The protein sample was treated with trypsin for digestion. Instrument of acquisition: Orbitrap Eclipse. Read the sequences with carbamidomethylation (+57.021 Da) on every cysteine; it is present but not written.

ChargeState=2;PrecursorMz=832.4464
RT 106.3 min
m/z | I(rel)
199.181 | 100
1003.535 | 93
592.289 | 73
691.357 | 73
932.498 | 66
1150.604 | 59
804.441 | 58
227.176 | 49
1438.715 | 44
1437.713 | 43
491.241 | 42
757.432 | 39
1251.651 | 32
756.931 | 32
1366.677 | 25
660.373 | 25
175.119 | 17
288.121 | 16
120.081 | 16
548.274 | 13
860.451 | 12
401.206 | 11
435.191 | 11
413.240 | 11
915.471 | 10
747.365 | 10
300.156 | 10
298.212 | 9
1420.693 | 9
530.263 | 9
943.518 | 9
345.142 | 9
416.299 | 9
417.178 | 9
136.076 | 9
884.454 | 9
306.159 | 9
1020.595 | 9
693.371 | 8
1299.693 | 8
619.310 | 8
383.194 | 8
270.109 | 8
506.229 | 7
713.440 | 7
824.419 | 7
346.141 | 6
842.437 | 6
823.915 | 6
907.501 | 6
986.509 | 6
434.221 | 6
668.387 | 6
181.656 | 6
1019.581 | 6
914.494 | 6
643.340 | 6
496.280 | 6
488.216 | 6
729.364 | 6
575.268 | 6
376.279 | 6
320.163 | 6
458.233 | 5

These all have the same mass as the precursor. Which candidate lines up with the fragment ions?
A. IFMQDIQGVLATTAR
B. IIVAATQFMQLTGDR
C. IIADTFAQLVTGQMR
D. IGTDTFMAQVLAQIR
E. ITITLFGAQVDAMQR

Chosen: C (IIADTFAQLVTGQMR).

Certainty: firm
Ions assigned: 120.081 immonium F, 175.119 y1, 199.181 a2, 227.176 b2, 270.109 int(ADT-18), 288.121 int(ADT), 298.212 b3, 300.156 int(IAD), 306.159 y2, 320.163 int(TFA), 401.206 int(IADT), 413.240 b4, 434.221 y3, 435.191 int(ADTF), 491.241 y4, 496.280 b5-18, 592.289 y5, 643.340 b6-18, 691.357 y6, 804.441 y7, 842.437 b8-18, 860.451 b8, 914.494 y8-18, 915.471 y8-17, 932.498 y8, 986.509 y9-17, 1003.535 y9, 1150.604 y10, 1251.651 y11, 1366.677 y12, 1420.693 y13-17, 1437.713 y13, 1438.715 y13 M+1